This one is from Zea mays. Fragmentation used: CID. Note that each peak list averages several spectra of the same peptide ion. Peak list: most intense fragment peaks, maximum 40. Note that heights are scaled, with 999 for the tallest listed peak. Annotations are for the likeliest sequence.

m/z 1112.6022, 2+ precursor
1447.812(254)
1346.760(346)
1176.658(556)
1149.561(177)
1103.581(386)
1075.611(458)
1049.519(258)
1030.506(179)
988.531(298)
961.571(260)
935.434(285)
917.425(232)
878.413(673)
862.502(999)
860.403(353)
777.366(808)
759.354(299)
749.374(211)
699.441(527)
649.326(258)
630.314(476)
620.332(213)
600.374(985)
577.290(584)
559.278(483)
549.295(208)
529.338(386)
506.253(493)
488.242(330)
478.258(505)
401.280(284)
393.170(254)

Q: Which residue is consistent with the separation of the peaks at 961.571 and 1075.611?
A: Taking the difference yields 114.040, in agreement with asparagine (N), residue mass 114.043.

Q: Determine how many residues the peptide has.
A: Residues: 21.

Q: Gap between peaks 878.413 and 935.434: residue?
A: The spacing comes out at 57.021. That corresponds to glycine (G), residue mass 57.021.

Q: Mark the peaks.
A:
401.280 y3 +LLR
529.338 y4 +Q
600.374 y5 +A
699.441 y6 +V
862.502 y7 +Y
961.571 y8 +V
1075.611 y9 +N
1176.658 y10 +T
1346.760 y12 +GL
1447.812 y13 +T
988.531 y19++
393.170 b4
506.253 b5 +I
577.290 b6 +A
777.366 b8 +AE
878.413 b9 +T
935.434 b10 +G
1149.561 b12 +LT
488.242 b5-H2O
559.278 b6-H2O
630.314 b7-H2O
759.354 b8-H2O
860.403 b9-H2O
917.425 b10-H2O
1030.506 b11-H2O
478.258 a5
549.295 a6
749.374 a8
1103.581 parent-H2O++

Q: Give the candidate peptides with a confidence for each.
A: TFSGIAAETGLTNVYVAQLLR
ID confidence: near certain

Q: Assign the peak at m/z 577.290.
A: m/z 577.290 is assigned as b6, that is, the first 6 residues (TFSGIA), charge 1+.